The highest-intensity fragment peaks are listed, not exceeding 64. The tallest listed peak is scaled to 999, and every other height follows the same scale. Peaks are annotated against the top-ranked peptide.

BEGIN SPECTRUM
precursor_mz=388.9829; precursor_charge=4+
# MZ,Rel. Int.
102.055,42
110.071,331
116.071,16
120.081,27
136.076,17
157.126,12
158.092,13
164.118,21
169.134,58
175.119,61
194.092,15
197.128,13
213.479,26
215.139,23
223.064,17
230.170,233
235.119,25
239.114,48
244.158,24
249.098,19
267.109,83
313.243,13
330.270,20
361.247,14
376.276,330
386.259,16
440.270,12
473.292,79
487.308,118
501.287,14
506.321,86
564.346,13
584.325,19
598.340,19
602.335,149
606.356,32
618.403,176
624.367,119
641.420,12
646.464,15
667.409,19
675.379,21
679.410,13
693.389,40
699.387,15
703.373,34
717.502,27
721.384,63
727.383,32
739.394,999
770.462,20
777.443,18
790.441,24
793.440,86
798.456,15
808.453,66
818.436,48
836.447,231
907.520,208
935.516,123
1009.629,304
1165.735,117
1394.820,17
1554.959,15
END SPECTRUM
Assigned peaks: 376.28 -> y1 +K(tmt), 618.40 -> y3 +LE, 267.11 -> b2 +HE, 624.37 -> b3 +K(tmt), 739.39 -> b4 +D, 836.45 -> b5 +P, 935.52 -> b6 +V, 487.31 -> y2-18, 244.16 -> y2-18^2, 249.10 -> b2-18, 606.36 -> b3-18, 721.38 -> b4-18, 818.44 -> b5-18, 239.11 -> a2, 808.45 -> a5, 907.52 -> a6, 169.13 -> PV-28 internal, 197.13 -> PV internal, 473.29 -> K(tmt)D internal, 584.33 -> EK(tmt)D-18 internal, 602.34 -> EK(tmt)D internal, 699.39 -> EK(tmt)DP internal, 102.06 -> Imm-E, 110.07 -> Imm-H, 230.17 -> whole tag
Top hit: HEK(tmt)DPVLEK(tmt)
Confidence: high, 99%
Matched intensity: 74%; Cleavages seen: 6 of 8; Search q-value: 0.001; From protein: Envoplakin (EVPL, Q92817); Position in protein: 1320-1328; Protein's organism: Homo sapiens

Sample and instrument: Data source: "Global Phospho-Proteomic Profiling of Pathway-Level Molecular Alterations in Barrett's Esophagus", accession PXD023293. Species: Homo sapiens. Sample conditions: material: esophageal biopsy; multiplexed: Barrett's esophagus, paired adjacent normal and non-Barrett's control biopsies. Proteolysis: trypsin. Mass spectrometer used: Q Exactive HF-X. These are deconvoluted peaks, so an ion of higher charge, the precursor included, can appear at its 1+ m/z.